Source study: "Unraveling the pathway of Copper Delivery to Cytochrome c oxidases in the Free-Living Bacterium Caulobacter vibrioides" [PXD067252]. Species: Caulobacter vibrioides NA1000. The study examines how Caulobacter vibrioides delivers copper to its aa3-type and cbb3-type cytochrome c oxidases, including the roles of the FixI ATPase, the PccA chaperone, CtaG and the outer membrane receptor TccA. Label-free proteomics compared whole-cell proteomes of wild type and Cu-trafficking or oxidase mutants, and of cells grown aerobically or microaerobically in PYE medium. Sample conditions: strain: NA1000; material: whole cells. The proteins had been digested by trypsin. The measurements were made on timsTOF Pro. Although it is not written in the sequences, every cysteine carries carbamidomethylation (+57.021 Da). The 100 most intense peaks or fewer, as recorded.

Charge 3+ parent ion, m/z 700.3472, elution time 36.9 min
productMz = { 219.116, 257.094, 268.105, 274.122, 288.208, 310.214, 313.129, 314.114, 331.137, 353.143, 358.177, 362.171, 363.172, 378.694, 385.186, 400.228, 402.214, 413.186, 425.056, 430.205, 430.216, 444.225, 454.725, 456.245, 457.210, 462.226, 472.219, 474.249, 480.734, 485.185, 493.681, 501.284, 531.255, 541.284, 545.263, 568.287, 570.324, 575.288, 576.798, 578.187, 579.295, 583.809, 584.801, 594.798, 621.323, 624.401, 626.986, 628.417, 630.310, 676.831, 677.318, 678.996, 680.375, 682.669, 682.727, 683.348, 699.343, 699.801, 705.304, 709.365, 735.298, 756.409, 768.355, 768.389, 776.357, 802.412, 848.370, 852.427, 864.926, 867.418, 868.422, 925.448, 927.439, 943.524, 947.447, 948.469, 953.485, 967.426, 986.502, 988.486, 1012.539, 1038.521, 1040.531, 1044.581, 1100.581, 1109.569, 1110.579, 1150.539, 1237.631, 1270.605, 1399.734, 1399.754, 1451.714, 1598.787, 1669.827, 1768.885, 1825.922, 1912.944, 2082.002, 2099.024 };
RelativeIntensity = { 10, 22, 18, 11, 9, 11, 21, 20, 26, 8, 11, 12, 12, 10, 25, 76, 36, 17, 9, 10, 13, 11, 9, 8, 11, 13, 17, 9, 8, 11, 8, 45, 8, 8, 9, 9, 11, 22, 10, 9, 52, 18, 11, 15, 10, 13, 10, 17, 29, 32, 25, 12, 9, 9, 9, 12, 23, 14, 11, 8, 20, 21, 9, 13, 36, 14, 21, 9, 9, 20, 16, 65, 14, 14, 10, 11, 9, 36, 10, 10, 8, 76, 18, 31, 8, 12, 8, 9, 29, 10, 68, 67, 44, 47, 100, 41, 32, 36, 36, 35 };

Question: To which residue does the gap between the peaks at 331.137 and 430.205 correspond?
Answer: A difference of 99.068 is observed; it matches valine (V), residue mass 99.068.

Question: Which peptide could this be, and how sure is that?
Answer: WSGVAFVDAGAIGTHETPQR, probability 0.99

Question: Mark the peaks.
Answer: 400.228 y3 +PQR, 501.284 y4 +T, 630.310 y5 +E, 925.448 y8 +GTH, 1038.521 y9 +I, 1109.569 y10 +A, 583.809 y11++ +G, 1237.631 y12 +A, 676.831 y13++ +D, 1451.714 y14 +V, 1669.827 y16 +AF, 1768.885 y17 +V, 1825.922 y18 +G, 1912.944 y19 +S, 274.122 b2 +WS, 331.137 b3 +G, 430.205 b4 +V, 1598.787 b16, 575.288 y11-NH3++, 948.469 y19-NH3++, 313.129 b3-H2O, 402.214 a4, 2099.024 parent, 362.171 internal-FVD, 1110.579 y10 isotope

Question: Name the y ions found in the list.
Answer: y3, y4, y5, y8, y9, y10, y11, y12, y13, y14, y16, y17, y18 and y19.

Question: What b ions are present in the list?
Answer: b2, b3, b4 and b16.

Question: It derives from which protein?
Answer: Translocation and assembly module subunit TamA (CCNA_01675, A0A0H3C7Z3), residues 528 to 547.

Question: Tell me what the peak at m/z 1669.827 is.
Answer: m/z 1669.827 is labelled y16, which refers to the last 16 residues (AFVDAGAIGTHETPQR), charge 1+.